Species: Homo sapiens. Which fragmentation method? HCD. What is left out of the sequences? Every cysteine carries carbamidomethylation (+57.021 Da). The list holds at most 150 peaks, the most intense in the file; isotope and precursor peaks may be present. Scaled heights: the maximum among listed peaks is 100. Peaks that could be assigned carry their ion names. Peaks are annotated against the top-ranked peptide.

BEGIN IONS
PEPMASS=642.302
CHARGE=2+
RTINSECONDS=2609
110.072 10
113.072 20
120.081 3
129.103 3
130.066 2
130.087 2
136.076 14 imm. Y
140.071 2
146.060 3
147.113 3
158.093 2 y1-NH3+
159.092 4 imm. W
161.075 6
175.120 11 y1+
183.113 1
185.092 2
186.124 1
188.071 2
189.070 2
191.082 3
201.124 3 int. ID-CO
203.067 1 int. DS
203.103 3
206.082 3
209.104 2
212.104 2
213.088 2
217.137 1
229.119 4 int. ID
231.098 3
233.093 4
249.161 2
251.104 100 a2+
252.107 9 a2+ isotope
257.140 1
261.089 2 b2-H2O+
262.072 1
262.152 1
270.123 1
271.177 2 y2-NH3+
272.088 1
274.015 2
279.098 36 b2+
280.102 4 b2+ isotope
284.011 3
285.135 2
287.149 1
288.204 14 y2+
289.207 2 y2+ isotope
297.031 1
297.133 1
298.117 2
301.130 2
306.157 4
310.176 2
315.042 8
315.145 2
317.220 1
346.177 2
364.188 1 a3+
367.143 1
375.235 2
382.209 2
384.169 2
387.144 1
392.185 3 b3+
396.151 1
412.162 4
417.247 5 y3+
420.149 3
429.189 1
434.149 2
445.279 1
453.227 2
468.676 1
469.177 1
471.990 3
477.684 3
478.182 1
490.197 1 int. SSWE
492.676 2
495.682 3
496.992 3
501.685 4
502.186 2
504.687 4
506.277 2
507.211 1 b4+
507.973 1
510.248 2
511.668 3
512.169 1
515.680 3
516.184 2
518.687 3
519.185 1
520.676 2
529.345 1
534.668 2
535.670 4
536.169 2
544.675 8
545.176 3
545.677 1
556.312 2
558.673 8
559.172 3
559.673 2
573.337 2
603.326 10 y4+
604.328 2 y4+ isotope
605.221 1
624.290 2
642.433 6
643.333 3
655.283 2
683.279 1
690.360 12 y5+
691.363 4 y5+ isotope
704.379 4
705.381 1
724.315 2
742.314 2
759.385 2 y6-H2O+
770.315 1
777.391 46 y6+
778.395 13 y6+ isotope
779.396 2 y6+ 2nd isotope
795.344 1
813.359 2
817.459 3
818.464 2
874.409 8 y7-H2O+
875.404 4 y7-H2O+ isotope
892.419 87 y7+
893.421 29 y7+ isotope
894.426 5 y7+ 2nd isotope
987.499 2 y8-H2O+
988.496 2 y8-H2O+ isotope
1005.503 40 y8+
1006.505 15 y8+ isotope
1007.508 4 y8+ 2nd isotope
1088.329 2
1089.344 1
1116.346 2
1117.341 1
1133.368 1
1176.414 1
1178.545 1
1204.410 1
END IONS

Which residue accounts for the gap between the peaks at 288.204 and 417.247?
Gap: 129.043 | Match: glutamate (E) | Residue mass: 129.043

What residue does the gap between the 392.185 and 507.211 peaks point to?
gap=115.026; residue=aspartate (D); residue mass=115.027

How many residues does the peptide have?
Length: 10 residues.

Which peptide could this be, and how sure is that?
DYIDSSWELR (near certain)

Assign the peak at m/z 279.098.
The ion observed at m/z 279.098 is b2+. It represents the first 2 residues (DY), charge 1+.